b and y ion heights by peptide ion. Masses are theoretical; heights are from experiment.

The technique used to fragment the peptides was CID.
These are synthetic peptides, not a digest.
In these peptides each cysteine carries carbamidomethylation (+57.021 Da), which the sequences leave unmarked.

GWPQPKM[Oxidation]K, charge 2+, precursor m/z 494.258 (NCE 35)
147.11 1 y1
244.11 13 b2
260.15 1 y4++
294.15 2 y2
341.16 6 b3
347.69 1 b6++
372.71 100 y6++
421.20 2 b7++
422.24 1 y3
465.75 3 y7++
469.22 3 b4
519.30 15 y4
566.27 1 b5
647.35 1 y5
694.37 1 b6
744.41 40 y6
841.40 3 b7
930.49 1 y7

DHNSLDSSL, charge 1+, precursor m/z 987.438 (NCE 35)
306.17 1 y3
367.14 15 b3
421.19 1 y4
454.17 17 b4
534.28 2 y5
567.25 40 b5
621.31 3 y6
682.28 100 b6
735.35 17 y7
769.31 55 b7
856.34 70 b8
872.41 39 y8

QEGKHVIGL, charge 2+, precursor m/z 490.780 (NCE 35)
189.12 40 y2
258.11 20 b2
269.67 1 y5++
290.65 1 b5++
302.21 38 y3
315.13 3 b3
340.18 6 b6++
362.23 20 y7++
396.72 85 b7++
401.28 10 y4
425.23 100 b8++
426.75 82 y8++
443.22 9 b4
538.33 43 y5
580.28 1 b5
666.43 3 y6
679.35 32 b6
723.45 74 y7
792.44 9 b7
849.46 5 b8
852.49 19 y8

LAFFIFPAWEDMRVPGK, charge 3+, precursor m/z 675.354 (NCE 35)
301.19 1 y3
332.20 6 b3
344.20 1 y6++
400.26 1 y4
401.72 1 y7++
466.24 1 y8++
479.27 8 b4
556.36 1 y5
559.28 1 y9++
592.35 10 b5
594.80 1 y10++
643.32 19 y11++
687.40 1 y6
716.86 62 y12++
739.42 3 b6
773.40 76 y13++
802.42 1 y7
812.90 1 b13++
836.47 1 b7
846.93 61 y14++
862.44 1 b14++
907.51 1 b8
910.96 1 b15++
920.47 100 y15++
931.47 1 y8
939.47 1 b16++
955.98 11 y16++
1093.59 1 b9
1117.55 1 y9
1188.58 1 y10
1222.63 1 b10
1285.64 1 y11
1337.66 1 b11

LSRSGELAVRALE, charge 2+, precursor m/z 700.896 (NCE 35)
201.12 1 b2
261.14 5 y2
315.66 1 b6++
332.18 1 y3
357.22 17 b3
372.21 1 b7++
386.24 1 y7++
407.72 4 b8++
444.26 5 b4
457.26 4 b9++
479.27 1 y9++
488.28 18 y4
501.28 7 b5
535.31 98 b10++
570.83 39 b11++
587.35 23 y5
600.84 23 y11++
627.37 100 b12++
630.32 59 b6
644.35 16 y12++
658.39 34 y6
743.40 17 b7
771.47 84 y7
814.44 43 b8
900.51 9 y8
913.51 35 b9
957.54 36 y9
1044.57 82 y10
1069.61 1 b10
1140.65 2 b11
1200.67 1 y11
1253.73 1 b12
1287.70 1 y12

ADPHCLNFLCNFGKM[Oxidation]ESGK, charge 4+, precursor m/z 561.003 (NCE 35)
187.07 21 b2
204.13 1 y2
211.10 1 b4++
232.45 1 y6+++
251.46 1 y7+++
284.12 2 b3
284.13 2 y5++
291.11 4 b5++
291.17 4 y3
300.48 1 y8+++
347.65 11 b6++
376.68 7 y7++
391.84 4 y10+++
404.67 17 b7++
421.18 2 b4
429.53 15 y11+++
450.22 3 y8++
478.21 49 b8++
478.56 49 y12+++
507.24 12 y9++
516.57 4 y13+++
534.75 14 b9++
567.24 2 y5
581.21 2 b5
587.26 77 y10++
607.61 4 y15+++
607.93 6 b15+++
614.77 3 b10++
643.80 63 y11++
650.95 5 b16+++
653.30 34 y16+++
671.79 6 b11++
679.96 35 b17+++
694.30 8 b6
695.34 5 y6
717.33 100 y12++
723.99 17 y18+++
752.36 3 y7
774.35 33 y13++
808.34 8 b7
830.89 2 y14++
837.88 2 b14++
899.43 1 y8
910.91 12 y15++
911.40 12 b15++
955.41 6 b8
979.44 1 y16++
1013.47 1 y9
1019.43 1 b17++
1047.95 1 b18++
1068.49 1 b9
1173.50 1 y10

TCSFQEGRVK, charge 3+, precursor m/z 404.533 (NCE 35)
147.11 4 y1
201.64 2 y3++
230.16 7 y4++
246.18 1 y2
262.09 12 b2
294.68 3 y5++
349.12 17 b3
358.71 10 y6++
402.28 1 y3
432.24 8 y7++
459.30 16 y4
475.76 100 y8++
483.71 2 b8++
496.19 9 b4
533.24 7 b9++
555.77 26 y9++
588.35 5 y5
624.24 2 b5
716.40 2 y6
753.29 1 b6

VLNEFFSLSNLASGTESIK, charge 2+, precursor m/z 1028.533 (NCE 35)
327.20 4 b3
347.23 8 y3
453.25 1 y9++
456.25 7 b4
476.27 12 y4
510.27 3 y10++
577.32 8 y5
603.31 10 b5
610.33 4 y12++
634.34 39 y6
653.85 4 y13++
721.37 92 y7
727.38 3 y14++
750.38 20 b6
792.41 69 y8
837.41 14 b7
865.44 4 y16++
905.49 38 y9
922.46 10 y17++
950.50 27 b8
979.00 15 y18++
1019.54 100 y10
1037.53 3 b9
1106.57 87 y11
1151.57 8 b10
1219.65 23 y12
1264.66 40 b11
1306.68 61 y13
1335.69 38 b12
1422.73 16 b13
1453.75 37 y14
1479.75 3 b14
1580.80 7 b15
1600.82 12 y15
1709.84 7 b16
1729.86 2 y16
1796.87 4 b17
1909.95 7 b18

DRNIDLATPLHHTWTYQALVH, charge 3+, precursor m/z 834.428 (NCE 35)
250.13 1 b4++
255.15 4 y2
272.14 1 b2
284.17 1 y5++
307.65 1 b5++
364.19 1 b6++
368.23 2 y3
386.18 1 b3
399.71 1 b7++
416.22 1 y7++
439.27 2 y4
450.23 1 b8++
499.26 4 b4
509.26 1 y8++
555.30 1 b10++
567.32 2 y5
614.29 25 b5
623.83 11 b11++
628.31 11 y10++
692.36 14 b12++
696.84 9 y11++
727.37 3 b6
730.39 4 y6
742.88 14 b13++
753.39 2 y12++
798.41 6 b7
801.91 11 y13++
835.92 1 b14++
852.44 2 y14++
886.45 3 b15++
899.46 12 b8
944.50 21 y16++
967.98 3 b16++
996.51 2 b9
1002.01 3 y17++
1017.52 12 y8
1032.01 15 b17++
1058.55 11 y18++
1067.53 36 b18++
1109.59 19 b10
1115.57 18 y19++
1118.56 18 y9
1124.07 65 b19++
1173.60 100 b20++
1193.62 1 y20++
1246.65 17 b11
1255.62 9 y10
1383.71 1 b12
1392.68 2 y11
1484.76 1 b13
1505.76 1 y12
1602.82 1 y13
1670.84 1 b14
1703.87 1 y14
1771.89 1 b15
1774.90 1 y15
1887.99 1 y16
1934.95 1 b16